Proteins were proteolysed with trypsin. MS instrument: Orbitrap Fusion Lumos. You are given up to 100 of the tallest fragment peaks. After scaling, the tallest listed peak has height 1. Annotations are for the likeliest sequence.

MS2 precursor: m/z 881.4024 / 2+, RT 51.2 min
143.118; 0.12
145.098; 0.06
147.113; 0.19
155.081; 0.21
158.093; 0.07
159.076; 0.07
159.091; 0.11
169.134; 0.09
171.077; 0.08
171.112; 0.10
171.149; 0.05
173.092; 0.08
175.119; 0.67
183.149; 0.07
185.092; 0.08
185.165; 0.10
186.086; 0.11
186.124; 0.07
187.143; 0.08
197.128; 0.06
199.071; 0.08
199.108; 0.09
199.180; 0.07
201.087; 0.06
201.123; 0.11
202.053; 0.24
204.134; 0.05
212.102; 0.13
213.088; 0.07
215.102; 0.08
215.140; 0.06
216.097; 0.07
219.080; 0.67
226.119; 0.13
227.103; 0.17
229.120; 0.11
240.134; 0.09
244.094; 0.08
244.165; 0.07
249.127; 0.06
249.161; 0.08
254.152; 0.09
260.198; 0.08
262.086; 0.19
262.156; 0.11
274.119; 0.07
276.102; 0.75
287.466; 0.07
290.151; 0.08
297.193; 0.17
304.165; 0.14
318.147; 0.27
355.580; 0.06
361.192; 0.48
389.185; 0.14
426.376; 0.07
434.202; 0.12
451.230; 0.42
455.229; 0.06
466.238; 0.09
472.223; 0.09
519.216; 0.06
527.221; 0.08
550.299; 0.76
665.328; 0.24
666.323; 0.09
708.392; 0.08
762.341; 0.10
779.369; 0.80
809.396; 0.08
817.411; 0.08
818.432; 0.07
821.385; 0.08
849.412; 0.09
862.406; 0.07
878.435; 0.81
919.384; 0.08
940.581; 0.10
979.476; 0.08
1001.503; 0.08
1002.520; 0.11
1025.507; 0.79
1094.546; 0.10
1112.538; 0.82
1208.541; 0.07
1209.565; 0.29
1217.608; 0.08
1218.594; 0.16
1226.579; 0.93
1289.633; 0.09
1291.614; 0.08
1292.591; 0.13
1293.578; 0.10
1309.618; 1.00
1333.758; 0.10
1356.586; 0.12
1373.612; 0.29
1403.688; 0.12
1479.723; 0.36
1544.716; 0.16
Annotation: [(143.118, "int. GI-CO"), (155.081, "b2-CH4SO"), (158.093, "y1-NH3"), (171.112, "int. GI"), (175.119, "y1"), (212.102, "b3-CH4SO"), (215.102, "int. DV"), (219.080, "b2"), (262.086, "int. M[+15.9949]N"), (276.102, "b3"), (304.165, "y2"), (318.147, "int. M[+15.9949]GI"), (361.192, "a4"), (389.185, "b4"), (434.202, "y3-NH3"), (451.230, "y3"), (472.223, "b5-CH4SO"), (550.299, "y4"), (665.328, "y5"), (762.341, "y6-NH3"), (779.369, "y6"), (878.435, "y7"), (1025.507, "y8"), (1112.538, "y9"), (1209.565, "y10-NH3"), (1226.579, "y10"), (1309.618, "y11-CH4SO"), (1356.586, "y11-NH3"), (1373.612, "y11"), (1479.723, "y13-CH4SO")]
Plausible peptides:
#1 AM[+15.9949]GIM[+15.9949]NSFVNDVFER | very high
Modifications: oxidation on M2 and oxidation on M5
Formula: C75H116N20O25S2
Calculated monoisotopic mass: 1760.7862 Da
Precursor error: +2.3 ppm
Bond coverage: 13 of 14
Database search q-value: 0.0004
Neutral mass: 1760.790 Da